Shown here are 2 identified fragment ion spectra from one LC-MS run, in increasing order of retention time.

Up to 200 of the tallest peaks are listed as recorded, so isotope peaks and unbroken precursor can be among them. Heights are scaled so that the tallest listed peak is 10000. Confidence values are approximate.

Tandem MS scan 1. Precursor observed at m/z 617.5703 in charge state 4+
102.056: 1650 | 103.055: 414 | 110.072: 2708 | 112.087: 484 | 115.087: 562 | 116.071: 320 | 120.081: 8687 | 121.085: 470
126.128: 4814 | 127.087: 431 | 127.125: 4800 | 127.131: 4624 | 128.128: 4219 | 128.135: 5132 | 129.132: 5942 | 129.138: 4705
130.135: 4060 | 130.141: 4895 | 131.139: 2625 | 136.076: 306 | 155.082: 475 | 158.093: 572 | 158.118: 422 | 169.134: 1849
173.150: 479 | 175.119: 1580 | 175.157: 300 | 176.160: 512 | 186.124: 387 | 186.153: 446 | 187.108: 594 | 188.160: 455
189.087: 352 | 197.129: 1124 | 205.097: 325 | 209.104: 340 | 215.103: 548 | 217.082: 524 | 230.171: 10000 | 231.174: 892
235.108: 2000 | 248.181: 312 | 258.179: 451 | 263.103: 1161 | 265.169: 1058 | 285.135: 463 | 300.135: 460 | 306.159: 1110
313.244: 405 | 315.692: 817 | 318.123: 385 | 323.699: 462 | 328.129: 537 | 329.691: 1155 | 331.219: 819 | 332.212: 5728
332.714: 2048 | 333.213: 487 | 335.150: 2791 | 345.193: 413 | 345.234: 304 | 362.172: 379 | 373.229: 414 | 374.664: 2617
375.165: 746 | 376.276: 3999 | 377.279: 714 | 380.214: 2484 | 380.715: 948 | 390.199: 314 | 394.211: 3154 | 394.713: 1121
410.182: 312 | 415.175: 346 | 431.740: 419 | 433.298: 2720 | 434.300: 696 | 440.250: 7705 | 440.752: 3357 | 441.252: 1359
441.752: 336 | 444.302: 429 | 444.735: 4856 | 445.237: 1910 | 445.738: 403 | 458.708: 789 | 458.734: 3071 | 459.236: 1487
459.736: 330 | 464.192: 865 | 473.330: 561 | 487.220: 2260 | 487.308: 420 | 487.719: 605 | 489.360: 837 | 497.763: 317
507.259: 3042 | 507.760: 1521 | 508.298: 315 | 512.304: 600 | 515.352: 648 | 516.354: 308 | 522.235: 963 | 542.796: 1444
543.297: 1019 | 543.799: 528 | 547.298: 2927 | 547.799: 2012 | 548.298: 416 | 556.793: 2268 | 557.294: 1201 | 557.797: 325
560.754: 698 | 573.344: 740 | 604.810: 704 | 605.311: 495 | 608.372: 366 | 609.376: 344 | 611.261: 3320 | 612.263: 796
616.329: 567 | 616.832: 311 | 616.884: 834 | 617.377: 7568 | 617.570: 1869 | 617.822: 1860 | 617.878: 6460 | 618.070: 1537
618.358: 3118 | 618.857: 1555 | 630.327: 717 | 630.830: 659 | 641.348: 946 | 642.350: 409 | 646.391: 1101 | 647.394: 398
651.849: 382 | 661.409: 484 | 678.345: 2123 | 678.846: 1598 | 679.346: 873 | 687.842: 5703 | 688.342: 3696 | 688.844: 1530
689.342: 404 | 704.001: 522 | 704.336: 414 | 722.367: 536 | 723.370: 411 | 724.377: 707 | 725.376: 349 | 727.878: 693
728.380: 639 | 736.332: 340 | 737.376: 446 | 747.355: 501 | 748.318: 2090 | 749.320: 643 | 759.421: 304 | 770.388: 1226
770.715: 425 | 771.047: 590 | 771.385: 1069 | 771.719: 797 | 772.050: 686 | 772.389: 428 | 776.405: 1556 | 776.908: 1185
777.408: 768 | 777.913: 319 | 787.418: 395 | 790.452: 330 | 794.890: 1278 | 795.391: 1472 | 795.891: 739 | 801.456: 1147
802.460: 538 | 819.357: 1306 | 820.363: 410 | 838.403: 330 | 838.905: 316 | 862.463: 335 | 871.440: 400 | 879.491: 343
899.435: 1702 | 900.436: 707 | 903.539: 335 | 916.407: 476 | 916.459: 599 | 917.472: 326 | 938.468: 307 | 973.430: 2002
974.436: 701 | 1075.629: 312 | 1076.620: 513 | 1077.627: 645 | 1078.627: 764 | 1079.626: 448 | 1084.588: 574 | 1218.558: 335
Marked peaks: 102.056 imm(E) | 112.087 imm(R-NH3) | 120.081 imm(F) | 121.085 imm(F)+i | 126.128 reporter ion | 127.125 reporter ion | 127.131 reporter ion | 128.128 reporter ion | 128.135 reporter ion | 129.132 reporter ion | 129.138 reporter ion | 130.135 reporter ion | 130.141 reporter ion | 131.139 reporter ion | 169.134 int. PV-CO | 187.108 int. DV-CO | 189.087 int. SE-CO | 197.129 int. PV | 215.103 int. DV | 217.082 int. SE | 230.171 tag ion | 231.174 tag ion+i | 235.108 int. FD-CO | 258.179 y2-NH3²⁺ | 263.103 int. FD | 265.169 b2²⁺ | 323.699 y3-NH3²⁺ | 329.691 b3²⁺ | 332.212 y3²⁺ | 332.714 y3²⁺+i | 333.213 y3²⁺+2i | 345.234 a1 | 362.172 int. VFD | 373.229 b1 | 376.276 y1 | 377.279 y1+i | 394.211 b4²⁺ | 394.713 b4²⁺+i | 431.740 y5-NH3²⁺ | 440.250 y5²⁺ | 440.752 y5²⁺+i | 441.252 y5²⁺+2i | 441.752 y5²⁺+3i | 458.734 b5²⁺ | 459.236 b5²⁺+i | 459.736 b5²⁺+2i | 497.763 y6²⁺ | 507.259 b6²⁺ | 507.760 b6²⁺+i | 512.304 b2-NH3 | 515.352 y2-NH3 | 516.354 y2-NH3+i | 547.298 y7²⁺ | 547.799 y7²⁺+i | 548.298 y7²⁺+2i | 556.793 b7²⁺ | 557.294 b7²⁺+i | 557.797 b7²⁺+2i | 604.810 y8²⁺ | 605.311 y8²⁺+i | 617.570 parent⁴⁺ | 617.822 parent⁴⁺+i | 618.070 parent⁴⁺+2i | 630.327 b8²⁺ | 630.830 b8²⁺+i | 641.348 b3-NH3 | 642.350 b3-NH3+i | 646.391 y3-NH3 | 647.394 y3-NH3+i | 678.345 y9²⁺ | 678.846 y9²⁺+i | 679.346 y9²⁺+2i | 687.842 b9²⁺ | 688.342 b9²⁺+i | 688.844 b9²⁺+2i | 689.342 b9²⁺+3i | 727.878 y10²⁺ | 728.380 y10²⁺+i | 737.376 b10²⁺ | 759.421 a4 | 770.388 b4-NH3 | 771.385 b4-NH3+i | 772.389 b4-NH3+2i | 776.405 y11²⁺ | 776.908 y11²⁺+i | 777.408 y11²⁺+2i | 777.913 y11²⁺+3i | 787.418 b4 | 794.890 b11²⁺ | 795.391 b11²⁺+i | 795.891 b11²⁺+2i | 838.403 b12²⁺ | 838.905 b12²⁺+i | 862.463 y5-NH3 | 879.491 y5 | 899.435 b5-NH3 | 900.436 b5-NH3+i | 916.459 b5
Plausible peptides:
1. (tmt)-E(me)REEEPVFDVDSEMRK(tmt), probability 90%
Calculated monoisotopic mass: 2466.2466 Da
Precursor mass error: +2.2 ppm
Matched intensity: 64%
Bonds covered: 14 of 15
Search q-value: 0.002
From protein: Titin (Ttn, A2ASS6)
Residues whose order the peaks leave open: M14-R15

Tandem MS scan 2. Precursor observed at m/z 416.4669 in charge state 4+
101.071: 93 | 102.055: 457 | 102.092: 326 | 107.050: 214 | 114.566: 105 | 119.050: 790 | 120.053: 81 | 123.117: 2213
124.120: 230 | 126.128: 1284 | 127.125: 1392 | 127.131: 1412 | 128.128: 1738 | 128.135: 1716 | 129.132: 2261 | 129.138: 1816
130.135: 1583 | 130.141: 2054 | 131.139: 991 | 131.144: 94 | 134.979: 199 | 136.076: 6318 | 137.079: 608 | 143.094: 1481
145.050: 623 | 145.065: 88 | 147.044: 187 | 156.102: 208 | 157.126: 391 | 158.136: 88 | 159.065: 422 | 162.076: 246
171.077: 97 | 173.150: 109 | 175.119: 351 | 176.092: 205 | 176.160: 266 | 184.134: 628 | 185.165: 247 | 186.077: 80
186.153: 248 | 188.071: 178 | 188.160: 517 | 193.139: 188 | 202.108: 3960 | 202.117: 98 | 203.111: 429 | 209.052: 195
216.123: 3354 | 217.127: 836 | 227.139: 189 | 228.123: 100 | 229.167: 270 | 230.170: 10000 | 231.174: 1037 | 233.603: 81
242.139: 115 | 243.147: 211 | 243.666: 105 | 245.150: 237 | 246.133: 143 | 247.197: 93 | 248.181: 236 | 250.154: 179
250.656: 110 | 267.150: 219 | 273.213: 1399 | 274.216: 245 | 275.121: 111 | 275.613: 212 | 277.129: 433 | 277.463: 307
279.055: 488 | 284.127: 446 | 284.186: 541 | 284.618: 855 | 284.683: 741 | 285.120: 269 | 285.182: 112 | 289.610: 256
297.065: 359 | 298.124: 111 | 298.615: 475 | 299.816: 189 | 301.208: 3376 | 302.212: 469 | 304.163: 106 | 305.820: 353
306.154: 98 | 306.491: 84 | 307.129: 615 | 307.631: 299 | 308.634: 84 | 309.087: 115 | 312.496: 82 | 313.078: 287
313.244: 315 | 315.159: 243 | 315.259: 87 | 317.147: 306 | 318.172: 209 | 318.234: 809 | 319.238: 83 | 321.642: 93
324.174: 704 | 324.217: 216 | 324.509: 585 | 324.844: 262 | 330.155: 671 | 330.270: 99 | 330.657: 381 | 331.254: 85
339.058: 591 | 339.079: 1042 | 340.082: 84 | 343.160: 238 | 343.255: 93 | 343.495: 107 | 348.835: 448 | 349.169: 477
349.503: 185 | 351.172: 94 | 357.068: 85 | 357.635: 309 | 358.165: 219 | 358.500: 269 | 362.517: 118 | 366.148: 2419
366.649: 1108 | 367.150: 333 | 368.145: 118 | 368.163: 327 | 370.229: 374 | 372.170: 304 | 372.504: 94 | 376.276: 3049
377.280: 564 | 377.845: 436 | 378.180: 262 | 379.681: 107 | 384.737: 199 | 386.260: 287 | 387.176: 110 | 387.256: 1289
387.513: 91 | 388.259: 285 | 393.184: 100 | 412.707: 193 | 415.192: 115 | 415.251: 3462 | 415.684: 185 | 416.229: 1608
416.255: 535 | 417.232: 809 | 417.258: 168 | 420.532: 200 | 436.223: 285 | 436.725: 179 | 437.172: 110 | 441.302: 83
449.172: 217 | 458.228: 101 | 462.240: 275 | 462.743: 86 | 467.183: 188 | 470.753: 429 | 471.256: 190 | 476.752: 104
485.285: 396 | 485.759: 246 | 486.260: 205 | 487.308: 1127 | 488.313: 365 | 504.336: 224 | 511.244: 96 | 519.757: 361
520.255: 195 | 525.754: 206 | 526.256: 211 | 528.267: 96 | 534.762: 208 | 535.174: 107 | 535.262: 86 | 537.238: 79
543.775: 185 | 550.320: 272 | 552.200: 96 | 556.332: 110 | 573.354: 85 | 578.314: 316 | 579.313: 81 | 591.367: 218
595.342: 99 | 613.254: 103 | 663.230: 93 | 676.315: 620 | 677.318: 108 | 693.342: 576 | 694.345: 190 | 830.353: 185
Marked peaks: 101.071 imm(Q) | 126.128 reporter ion | 127.125 reporter ion | 127.131 reporter ion | 128.128 reporter ion | 128.135 reporter ion | 129.132 reporter ion | 129.138 reporter ion | 130.135 reporter ion | 130.141 reporter ion | 131.139 reporter ion | 131.144 reporter ion | 136.076 imm(Y) | 137.079 imm(Y)+i | 230.170 tag ion | 231.174 tag ion+i | 273.213 a1 | 274.216 a1+i | 301.208 b1 | 302.212 b1+i | 376.276 y1 | 377.280 y1+i | 379.681 y4²⁺ | 387.256 a2 | 388.259 a2+i | 436.223 y5²⁺ | 436.725 y5²⁺+i | 467.183 int. VLE(ca)S | 476.752 y6-H2O²⁺ | 485.759 y6²⁺ | 486.260 y6²⁺+i | 487.308 y2-NH3 | 488.313 y2-NH3+i | 504.336 y2 | 534.762 y7-NH3²⁺ | 535.262 y7-NH3²⁺+i | 550.320 a3 | 573.354 y3-H2O | 578.314 b3 | 579.313 b3+i | 591.367 y3 | 676.315 b4-NH3 | 677.318 b4-NH3+i | 693.342 b4 | 694.345 b4+i
Plausible peptides:
1. (tmt)-ANYDVLESQK(tmt) with a calcium ion in place of two protons (+37.947 Da); the site is not settled, probability 90%
From protein: 26S proteasome non-ATPase regulatory subunit 9 (Psmd9, Q9CR00)

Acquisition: Sample organism: Mus musculus. The sample: strain: C57BL/6 background; material: tibialis anterior muscle; health: mixed: healthy and Duchenne muscular dystrophy models; multiplexed genotypes: wild type, mdx, mdx52 (3 mice each); fraction: IEF fraction 41. Proteolysis was carried out with trypsin. The instrument in this experiment was Q Exactive; ions were fragmented by HCD.